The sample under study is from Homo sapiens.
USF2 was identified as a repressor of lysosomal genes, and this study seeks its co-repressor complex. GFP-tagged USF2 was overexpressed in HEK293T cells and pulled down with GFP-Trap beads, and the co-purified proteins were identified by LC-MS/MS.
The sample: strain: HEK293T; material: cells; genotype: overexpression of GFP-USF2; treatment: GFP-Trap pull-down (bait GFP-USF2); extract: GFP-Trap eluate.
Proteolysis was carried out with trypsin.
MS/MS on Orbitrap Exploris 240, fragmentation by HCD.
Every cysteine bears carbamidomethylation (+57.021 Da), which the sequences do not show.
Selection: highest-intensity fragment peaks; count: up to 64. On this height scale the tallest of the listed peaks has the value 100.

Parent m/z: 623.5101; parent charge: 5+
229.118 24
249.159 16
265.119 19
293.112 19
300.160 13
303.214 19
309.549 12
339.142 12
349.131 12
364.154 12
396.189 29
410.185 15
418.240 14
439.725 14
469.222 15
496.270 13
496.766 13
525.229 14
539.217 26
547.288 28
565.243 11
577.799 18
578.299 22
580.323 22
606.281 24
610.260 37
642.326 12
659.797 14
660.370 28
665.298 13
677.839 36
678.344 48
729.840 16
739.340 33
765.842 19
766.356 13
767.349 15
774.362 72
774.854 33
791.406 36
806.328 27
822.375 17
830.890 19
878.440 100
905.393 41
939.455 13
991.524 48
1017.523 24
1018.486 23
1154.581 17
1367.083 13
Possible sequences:
1. SNHAEAAQCLVHSAALVAEYLSMLEDRK [0.99]
Modifications: only the fixed ones; Formula: C132H213N39O44S2; Precursor error: +2.3 ppm; Explained intensity: 64%; Backbone bonds with an ion: 18 of 27; Organism: Homo sapiens; Residues whose order the peaks leave open: S1-H3, A7-H12, R27-K28
Ion assignments: int. EY-CO = 265.119; int. EY = 293.112; y2 = 303.214; b3 = 339.142; int. AEY = 364.154; b4 = 410.185; y3 = 418.240; y7(2+) = 439.725; b13(3+) = 469.222; y8(2+) = 496.270; b5 = 539.217; y4 = 547.288; y9(2+) = 577.799; y9(2+) isotope = 578.299; b6 = 610.260; y10(2+) = 642.326; b12(2+) = 659.797; y5 = 660.370; y11(2+) = 677.839; y11(2+) isotope = 678.344; b14-H2O(2+) = 729.840; b15-NH3(2+) = 765.842; b15(2+) = 774.362; y6 = 791.406; b16-NH3(2+) = 822.375; b16(2+) = 830.890; y7 = 878.440; y8 = 991.524; y9 = 1154.581